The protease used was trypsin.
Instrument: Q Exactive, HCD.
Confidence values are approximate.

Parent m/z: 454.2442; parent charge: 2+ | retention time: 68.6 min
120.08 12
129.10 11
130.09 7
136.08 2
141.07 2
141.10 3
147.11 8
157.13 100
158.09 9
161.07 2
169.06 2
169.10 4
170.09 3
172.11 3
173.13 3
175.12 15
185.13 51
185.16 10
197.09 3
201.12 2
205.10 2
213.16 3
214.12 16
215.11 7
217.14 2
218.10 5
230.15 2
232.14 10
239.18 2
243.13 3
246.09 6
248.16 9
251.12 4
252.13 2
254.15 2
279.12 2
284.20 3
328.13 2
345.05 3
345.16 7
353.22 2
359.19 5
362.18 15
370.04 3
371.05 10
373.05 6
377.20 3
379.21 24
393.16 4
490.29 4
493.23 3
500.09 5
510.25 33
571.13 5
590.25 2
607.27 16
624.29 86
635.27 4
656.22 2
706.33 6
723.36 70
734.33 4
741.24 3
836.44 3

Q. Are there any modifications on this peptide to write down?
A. No.

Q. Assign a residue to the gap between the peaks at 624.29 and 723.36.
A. The gap equals 99.07 and corresponds to valine (V), which has a residue mass of 99.07.

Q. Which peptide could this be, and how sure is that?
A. ALVNMFGR (high, 99%)

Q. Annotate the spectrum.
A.
y1: 175.12
y2: 232.14
y3: 379.21
y4: 510.25
y5: 624.29
y6: 723.36
y6²⁺: 362.18
y7: 836.44
b2: 185.13
b3: 284.20
y1-NH3: 158.09
y2-NH3: 215.11
y4-NH3: 493.23
y5-NH3: 607.27
y6-NH3: 706.33
a2: 157.13
int(LV-CO): 185.16
int(FG): 205.10
int(LV): 213.16
int(VN): 214.12
int(NM-CO): 218.10
int(NM): 246.09
int(MF-CO): 251.12
int(MF): 279.12
int(VNM): 345.16
int(NMF): 393.16
F immonium: 120.08

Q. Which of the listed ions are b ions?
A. b2 and b3.

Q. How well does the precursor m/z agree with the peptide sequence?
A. Error -0.8 ppm vs. calculated m/z 454.2446.

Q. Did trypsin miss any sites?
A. No missed sites.

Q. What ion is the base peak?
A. Peak at m/z 157.13, assigned a2: the first 2 residues (AL), charge 1+, minus CO.